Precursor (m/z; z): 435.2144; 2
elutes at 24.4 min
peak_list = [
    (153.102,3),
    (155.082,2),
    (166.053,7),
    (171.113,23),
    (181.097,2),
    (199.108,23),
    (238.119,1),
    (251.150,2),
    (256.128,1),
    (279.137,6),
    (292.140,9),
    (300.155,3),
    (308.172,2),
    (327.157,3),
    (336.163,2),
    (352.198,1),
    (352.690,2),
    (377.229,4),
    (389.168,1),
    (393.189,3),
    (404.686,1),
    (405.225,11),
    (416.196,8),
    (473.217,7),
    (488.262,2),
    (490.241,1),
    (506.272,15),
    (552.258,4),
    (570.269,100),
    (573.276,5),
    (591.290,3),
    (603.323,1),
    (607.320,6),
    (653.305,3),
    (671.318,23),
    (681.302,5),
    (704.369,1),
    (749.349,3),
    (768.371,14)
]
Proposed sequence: TPTPGHIM[+15.9949] (confident)
Mods: oxidation on M8
Molecular formula: C37H60N10O12S
Calculated mass: 868.4113 Da
Bonds covered: 7 of 7
Organism: Homo sapiens
Measured neutral mass: 868.414 Da
Peak assignments:
mz,ion
166.053,y1
279.137,y2
416.196,y3
473.217,y4
570.269,y5
671.318,y6
336.163,y6^2
768.371,y7
199.108,b2
300.155,b3
591.290,b6
704.369,b7
352.690,b7^2
352.198,y3-CH4SO
506.272,y5-CH4SO
607.320,y6-CH4SO
653.305,y6-H2O
327.157,y6-H2O^2
181.097,b2-H2O
573.276,b6-H2O
171.113,a2
155.082,PG internal
238.119,TPG-H2O internal
251.150,HI internal
256.128,TPG internal
292.140,PGH internal
308.172,GHI internal
393.189,TPGH internal
405.225,PGHI internal
490.241,PTPGH internal
603.323,PTPGHI internal

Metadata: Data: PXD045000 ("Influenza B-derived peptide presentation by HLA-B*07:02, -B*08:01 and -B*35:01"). Organism(s): Homo sapiens. Sample details: strain: C1R.B*35:01; material: B-lymphoblastoid cells; genotype: transfected with HLA-B*35:01; treatment: uninfected; extract: HLA class I peptides immunopurified with W6/32 antibody; fraction: pool 2. These are peptides measured without any protease digest. MS/MS acquired on Q Exactive.